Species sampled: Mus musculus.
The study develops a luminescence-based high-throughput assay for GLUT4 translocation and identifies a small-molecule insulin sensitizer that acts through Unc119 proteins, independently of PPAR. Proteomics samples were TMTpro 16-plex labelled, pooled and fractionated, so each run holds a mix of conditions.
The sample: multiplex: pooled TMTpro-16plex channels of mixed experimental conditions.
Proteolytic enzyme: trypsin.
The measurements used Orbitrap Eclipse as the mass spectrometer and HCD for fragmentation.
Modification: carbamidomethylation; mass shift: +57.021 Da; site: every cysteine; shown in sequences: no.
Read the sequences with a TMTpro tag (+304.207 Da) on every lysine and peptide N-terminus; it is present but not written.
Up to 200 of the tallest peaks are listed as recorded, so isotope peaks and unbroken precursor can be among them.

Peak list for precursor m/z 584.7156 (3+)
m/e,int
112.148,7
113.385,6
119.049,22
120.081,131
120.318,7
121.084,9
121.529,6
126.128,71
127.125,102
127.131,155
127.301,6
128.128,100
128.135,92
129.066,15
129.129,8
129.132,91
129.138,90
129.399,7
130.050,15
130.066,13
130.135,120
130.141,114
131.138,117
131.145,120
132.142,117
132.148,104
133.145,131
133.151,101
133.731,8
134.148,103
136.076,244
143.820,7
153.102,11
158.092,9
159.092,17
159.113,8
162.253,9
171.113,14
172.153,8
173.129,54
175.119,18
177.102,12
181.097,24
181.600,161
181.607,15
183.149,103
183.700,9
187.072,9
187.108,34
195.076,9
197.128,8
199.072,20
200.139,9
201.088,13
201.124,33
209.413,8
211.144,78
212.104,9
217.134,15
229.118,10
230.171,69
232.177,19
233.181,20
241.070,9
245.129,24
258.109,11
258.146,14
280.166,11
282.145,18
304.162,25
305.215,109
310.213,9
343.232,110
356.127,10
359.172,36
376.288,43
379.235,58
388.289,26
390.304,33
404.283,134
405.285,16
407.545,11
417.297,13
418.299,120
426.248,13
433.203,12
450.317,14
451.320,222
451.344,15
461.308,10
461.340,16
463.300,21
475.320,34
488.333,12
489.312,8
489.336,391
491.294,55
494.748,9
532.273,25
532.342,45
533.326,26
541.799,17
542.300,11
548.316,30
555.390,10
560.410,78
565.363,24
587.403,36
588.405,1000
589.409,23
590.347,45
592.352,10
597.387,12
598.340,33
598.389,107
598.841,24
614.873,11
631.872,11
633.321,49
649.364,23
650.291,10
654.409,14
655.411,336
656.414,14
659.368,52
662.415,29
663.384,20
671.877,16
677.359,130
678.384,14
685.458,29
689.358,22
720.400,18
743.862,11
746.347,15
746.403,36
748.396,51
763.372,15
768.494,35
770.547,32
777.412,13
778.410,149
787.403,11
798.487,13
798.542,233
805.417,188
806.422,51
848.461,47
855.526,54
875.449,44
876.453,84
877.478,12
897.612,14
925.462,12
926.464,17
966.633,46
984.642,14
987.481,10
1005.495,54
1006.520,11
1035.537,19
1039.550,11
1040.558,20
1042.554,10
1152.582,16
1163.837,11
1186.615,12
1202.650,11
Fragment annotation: 451.320 is y1, 598.389 is y2, 655.411 is y3, 768.494 is y4, 855.526 is y5, 418.299 is b1, 489.336 is b2, 588.405 is b3, 685.458 is b4, 798.542 is b5, 897.612 is b6, 984.642 is b7, 966.633 is b7-18, 390.304 is a1, 461.340 is a2, 560.410 is a3, 770.547 is a5, 159.113 is int VS-28, 171.113 is int AV, 173.129 is int SL-28, 183.149 is int PL-28, 187.108 is int VS, 197.128 is int VP, 201.124 is int SL, 211.144 is int PL, 258.146 is int SLG, 310.213 is int VPL, 120.081 is imm F, 305.215 is tag ion, 126.128 is tag reporter, 127.125 is tag reporter, 127.131 is tag reporter, 128.128 is tag reporter, 128.135 is tag reporter, 129.129 is tag reporter, 129.132 is tag reporter, 129.138 is tag reporter, 130.135 is tag reporter, 130.141 is tag reporter, 131.138 is tag reporter, 131.145 is tag reporter, 132.142 is tag reporter, 132.148 is tag reporter, 133.145 is tag reporter, 133.151 is tag reporter, 134.148 is tag reporter, 121.084 is imm F isotope, 589.409 is b3 isotope, 656.414 is y3 isotope
Possible peptides:
- LAVPLVSLGFK [near certain, 99%]
Mods: only the fixed ones
Formula: C72[13C]14H144N14[15N]4O19
Precursor mass error: +2.5 ppm
Explained intensity: 61%
Bonds covered: 10 of 10
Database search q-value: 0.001
Source protein: NADH dehydrogenase [ubiquinone] 1 alpha subcomplex subunit 9, mitochondrial (Ndufa9, Q9DC69)
Protein positions: 224-234
Neutral mass: 1751.125 Da
Specificity: one end was not made by the enzyme